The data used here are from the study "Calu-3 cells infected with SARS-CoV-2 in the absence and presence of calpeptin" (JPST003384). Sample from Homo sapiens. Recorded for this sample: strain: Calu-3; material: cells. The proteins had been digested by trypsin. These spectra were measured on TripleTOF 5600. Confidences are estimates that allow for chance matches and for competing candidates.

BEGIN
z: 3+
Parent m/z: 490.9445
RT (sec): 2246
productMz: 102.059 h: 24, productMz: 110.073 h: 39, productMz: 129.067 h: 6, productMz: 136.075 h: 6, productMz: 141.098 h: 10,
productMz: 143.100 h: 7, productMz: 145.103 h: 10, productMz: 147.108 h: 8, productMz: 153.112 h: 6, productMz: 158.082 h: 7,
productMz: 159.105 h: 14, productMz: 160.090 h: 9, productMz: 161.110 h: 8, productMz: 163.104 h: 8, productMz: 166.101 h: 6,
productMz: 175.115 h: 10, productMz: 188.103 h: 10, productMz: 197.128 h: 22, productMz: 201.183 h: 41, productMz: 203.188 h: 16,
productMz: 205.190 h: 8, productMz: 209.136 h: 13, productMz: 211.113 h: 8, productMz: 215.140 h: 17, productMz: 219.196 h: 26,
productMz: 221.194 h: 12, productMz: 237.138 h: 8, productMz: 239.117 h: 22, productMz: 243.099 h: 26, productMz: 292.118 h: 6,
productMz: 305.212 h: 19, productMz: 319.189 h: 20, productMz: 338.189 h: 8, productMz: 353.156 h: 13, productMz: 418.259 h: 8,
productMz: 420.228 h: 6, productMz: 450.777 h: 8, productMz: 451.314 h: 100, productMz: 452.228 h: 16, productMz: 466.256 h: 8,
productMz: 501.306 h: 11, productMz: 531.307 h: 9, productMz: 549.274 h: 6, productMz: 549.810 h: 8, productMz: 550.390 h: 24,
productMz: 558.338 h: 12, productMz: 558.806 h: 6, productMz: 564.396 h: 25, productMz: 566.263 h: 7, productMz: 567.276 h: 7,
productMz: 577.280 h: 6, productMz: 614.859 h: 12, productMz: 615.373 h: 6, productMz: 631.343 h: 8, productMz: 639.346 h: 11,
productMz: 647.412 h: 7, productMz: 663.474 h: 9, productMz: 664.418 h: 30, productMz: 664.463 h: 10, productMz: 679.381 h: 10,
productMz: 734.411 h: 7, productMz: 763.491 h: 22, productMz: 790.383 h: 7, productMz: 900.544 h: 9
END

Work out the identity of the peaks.
| m/z | ion |
|---|---|
| 110.073 | H immonium |
| 243.099 | b2 |
| 305.212 | intact tag |
| 353.156 | internal NTH |
| 450.777 | y5++ |
| 451.314 | y1 |
| 452.228 | b8-H2O++ |
| 501.306 | y6++ |
| 549.810 | y7-NH3++ |
| 550.390 | y2 |
| 558.338 | y7++ |
| 614.859 | y8++ |
| 647.412 | y3-NH3 |
| 664.418 | y3 |
| 679.381 | y9++ |
| 763.491 | y4 |
| 790.383 | b7-NH3 |
| 900.544 | y5 |

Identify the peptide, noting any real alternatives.
(+42.01)-AELNTHVNVK(+304.21)
Assignment confidence: high

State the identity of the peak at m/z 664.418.
That's y3 at m/z 664.418, in other words the last 3 residues (NVK), charge 1+.